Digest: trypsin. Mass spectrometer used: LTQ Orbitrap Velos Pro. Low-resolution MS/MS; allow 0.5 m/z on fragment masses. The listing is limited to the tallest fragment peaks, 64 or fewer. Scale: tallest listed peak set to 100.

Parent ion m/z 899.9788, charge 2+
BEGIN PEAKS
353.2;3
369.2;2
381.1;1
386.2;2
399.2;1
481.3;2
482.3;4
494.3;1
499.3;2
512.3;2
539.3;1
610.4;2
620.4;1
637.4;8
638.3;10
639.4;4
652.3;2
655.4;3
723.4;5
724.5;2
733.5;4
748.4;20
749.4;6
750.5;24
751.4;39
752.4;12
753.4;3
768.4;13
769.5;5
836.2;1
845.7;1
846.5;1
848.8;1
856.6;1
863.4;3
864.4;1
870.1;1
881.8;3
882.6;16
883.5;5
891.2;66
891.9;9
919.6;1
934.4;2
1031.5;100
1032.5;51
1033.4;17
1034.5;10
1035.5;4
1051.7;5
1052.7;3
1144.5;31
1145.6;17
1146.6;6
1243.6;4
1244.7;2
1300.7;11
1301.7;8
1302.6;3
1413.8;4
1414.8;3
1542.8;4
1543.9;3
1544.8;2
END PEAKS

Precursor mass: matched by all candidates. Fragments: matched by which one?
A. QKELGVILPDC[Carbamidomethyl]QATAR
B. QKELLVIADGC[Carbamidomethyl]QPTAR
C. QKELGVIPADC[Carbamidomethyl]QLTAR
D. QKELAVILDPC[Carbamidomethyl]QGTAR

C - QKELGVIPADC[Carbamidomethyl]QLTAR. b and y ions with a match: 12 for A, 6 for B, 15 for C and 6 for D.

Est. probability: 99%
Peaks accounted for: 369.2 (b3-17); 386.2 (b3); 481.3 (b4-18); 482.3 (b4-17); 499.3 (b4); 539.3 (b5-17); 637.4 (b6-18); 638.3 (b6-17); 639.4 (b6-17 M+1); 655.4 (b6); 748.4 (y6); 749.4 (y6 M+1); 750.5 (b7-18); 751.4 (b7-17); 752.4 (b7-17 M+1); 768.4 (b7); 769.5 (b7 M+1); 863.4 (y7); 864.4 (y7 M+1); 891.2 (p-18^2+); 1031.5 (y9); 1032.5 (y9 M+1); 1051.7 (b10); 1052.7 (b10 M+1); 1144.5 (y10); 1145.6 (y10 M+1); 1243.6 (y11); 1244.7 (y11 M+1); 1300.7 (y12); 1301.7 (y12 M+1); 1413.8 (y13); 1414.8 (y13 M+1); 1542.8 (y14); 1543.9 (y14 M+1)